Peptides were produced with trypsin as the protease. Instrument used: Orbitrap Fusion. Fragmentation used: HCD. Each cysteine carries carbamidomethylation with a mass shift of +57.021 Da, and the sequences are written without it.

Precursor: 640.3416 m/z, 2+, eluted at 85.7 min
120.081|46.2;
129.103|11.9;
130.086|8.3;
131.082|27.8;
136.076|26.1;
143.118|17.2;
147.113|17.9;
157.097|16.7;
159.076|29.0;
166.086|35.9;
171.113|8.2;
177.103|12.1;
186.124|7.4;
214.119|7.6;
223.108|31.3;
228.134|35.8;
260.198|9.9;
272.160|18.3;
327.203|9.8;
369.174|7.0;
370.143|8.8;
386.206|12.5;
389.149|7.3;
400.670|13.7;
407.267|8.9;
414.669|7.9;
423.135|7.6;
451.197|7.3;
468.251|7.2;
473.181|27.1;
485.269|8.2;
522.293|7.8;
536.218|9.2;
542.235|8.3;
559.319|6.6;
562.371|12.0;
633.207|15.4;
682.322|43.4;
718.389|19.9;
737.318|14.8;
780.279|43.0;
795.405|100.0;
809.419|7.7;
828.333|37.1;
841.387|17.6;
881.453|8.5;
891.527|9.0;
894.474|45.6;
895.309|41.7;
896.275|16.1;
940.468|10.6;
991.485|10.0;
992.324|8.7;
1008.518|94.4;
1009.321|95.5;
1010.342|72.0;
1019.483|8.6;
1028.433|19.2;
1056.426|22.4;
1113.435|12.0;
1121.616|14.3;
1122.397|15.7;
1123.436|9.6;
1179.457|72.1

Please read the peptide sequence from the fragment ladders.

The precursor at m/z 640.3416 with charge 2+ has a neutral mass of 1278.669 Da.

y ladder, read from the C-terminal end, beginning with water plus a proton (19.018):
y1 147.113: +128.095 = K
y2 260.198: +113.085 = L/I
y3 407.267: +147.069 = F
y4 522.293: +115.026 = D
y5 682.322: +160.029 = C(+57.02)
y6 795.405: +113.083 = L/I
y7 894.474: +99.069 = V
y8 1008.518: +114.044 = N
y9 1121.616: +113.098 = L/I
What is left from the last y ion to MH+: 158.06 = perhaps A + S, or G + T (order unknown)

b series, N-terminal residue first, counted from a proton (1.007):
b2 159.076: +158.069 = perhaps A + S, or G + T (order unknown)
b3 272.160: +113.084 = L/I
b4 386.206: +114.046 = N
b5 485.269: +99.063 = V

Combined: [158.069]LNVLCDFLK. These steps give only the mass of each gap. L stands for leucine or isoleucine, which have the same mass.

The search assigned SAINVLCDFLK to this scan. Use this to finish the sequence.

158.069 Da is SA, whose residues add up to 158.069.
The peptide's calculated mass is 1278.664 Da.

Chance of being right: 0.99
Fragment assignments:
F immonium 120.08
y1-H2O+ 129.10
y1-NH3+ 130.09
a2+ 131.08
y1+ 147.11
b2+ 159.08
y2+ 260.20
b3+ 272.16
int INV 327.20
b4-NH3+ 369.17
b4+ 386.21
int LCD 389.15
y3+ 407.27
int CDF 423.14
b5-NH3+ 468.25
b5+ 485.27
y4+ 522.29
int LCDF 536.22
y5+ 682.32
y6+ 795.41
y7+ 894.47
y8-NH3+ 991.49
y8+ 1008.52
y9+ 1121.62
Probably mixed in: HVLVILTDMSSYAEALR (3+, m/z 640.01): y5+ 559.32, b5+ 562.37, y7+ 809.42, b8+ 891.53